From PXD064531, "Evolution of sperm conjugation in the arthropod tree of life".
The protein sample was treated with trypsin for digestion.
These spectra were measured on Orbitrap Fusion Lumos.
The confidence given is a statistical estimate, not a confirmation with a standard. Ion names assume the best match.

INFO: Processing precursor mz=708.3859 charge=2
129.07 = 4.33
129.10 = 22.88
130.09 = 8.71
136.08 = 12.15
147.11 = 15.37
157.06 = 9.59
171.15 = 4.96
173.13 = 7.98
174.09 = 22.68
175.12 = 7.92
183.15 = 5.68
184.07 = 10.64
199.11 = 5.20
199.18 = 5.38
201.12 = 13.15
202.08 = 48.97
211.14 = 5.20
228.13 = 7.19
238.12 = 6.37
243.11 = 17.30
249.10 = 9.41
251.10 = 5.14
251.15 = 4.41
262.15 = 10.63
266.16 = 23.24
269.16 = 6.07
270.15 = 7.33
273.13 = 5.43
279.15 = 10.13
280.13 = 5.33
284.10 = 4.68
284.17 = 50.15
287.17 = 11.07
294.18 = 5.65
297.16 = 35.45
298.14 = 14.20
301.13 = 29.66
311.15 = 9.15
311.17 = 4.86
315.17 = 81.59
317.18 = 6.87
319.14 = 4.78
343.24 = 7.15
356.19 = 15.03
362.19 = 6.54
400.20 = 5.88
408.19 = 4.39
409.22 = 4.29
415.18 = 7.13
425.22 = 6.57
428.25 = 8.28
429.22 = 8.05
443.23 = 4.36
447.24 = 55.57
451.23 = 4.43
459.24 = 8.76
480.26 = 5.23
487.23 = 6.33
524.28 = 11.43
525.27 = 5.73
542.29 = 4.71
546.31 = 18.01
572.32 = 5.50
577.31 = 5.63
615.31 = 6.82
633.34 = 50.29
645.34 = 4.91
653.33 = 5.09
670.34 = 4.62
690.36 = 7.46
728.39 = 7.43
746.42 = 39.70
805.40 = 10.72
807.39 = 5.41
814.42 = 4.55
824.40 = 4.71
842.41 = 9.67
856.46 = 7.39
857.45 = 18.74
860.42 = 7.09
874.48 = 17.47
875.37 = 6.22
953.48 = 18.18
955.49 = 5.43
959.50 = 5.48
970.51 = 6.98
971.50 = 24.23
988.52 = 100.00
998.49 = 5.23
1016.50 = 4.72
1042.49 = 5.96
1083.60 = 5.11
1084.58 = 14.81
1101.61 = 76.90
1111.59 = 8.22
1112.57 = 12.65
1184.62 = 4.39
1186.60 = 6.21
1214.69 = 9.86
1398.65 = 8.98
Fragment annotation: {"y1 +K": 147.11, "y2 +H": 284.17, "y3 +Y": 447.24, "y4 +V": 546.31, "y5 +S": 633.34, "y6 +L": 746.42, "y7 +Q": 874.48, "y8 +N": 988.52, "y9 +L": 1101.61, "y10 +L": 1214.69, "b2 +NS": 202.08, "b3 +L": 315.17, "b4 +L": 428.25, "b5 +N": 542.29, "y1-H2O": 129.10, "y1-NH3": 130.09, "y2-H2O": 266.16, "y3-H2O": 429.22, "y7-H2O": 856.46, "y7-NH3": 857.45, "y8-H2O": 970.51, "y8-NH3": 971.50, "y9-H2O": 1083.60, "y9-NH3": 1084.58, "b2-H2O": 184.07, "b3-H2O": 297.16, "b3-NH3": 298.14, "b5-H2O": 524.28, "b5-NH3": 525.27, "b6-NH3": 653.33, "a2": 174.09, "a3": 287.17, "internal SL-CO": 173.13, "internal SL": 201.12, "internal LN": 228.13, "internal NQ": 243.11, "internal YH-CO": 273.13, "internal YH": 301.13, "internal LNQ": 356.19, "internal VYH": 400.20, "internal NQLS": 443.23, "internal SVYH": 487.23, "imm Y": 136.08}
Peptide: NSLLNQLSVYHK (high, 99%)
Formula: C63H102N18O19
Calculated monoisotopic mass: 1414.7569 Da
Precursor mass error: +0.3 ppm
Bond coverage: 10 of 11
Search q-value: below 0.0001
From protein: Coiled-coil domain-containing protein 40 (g.30339, A0A1B6F188)
Precursor neutral mass: 1414.757 Da
Order not shown by the fragments: N1-S2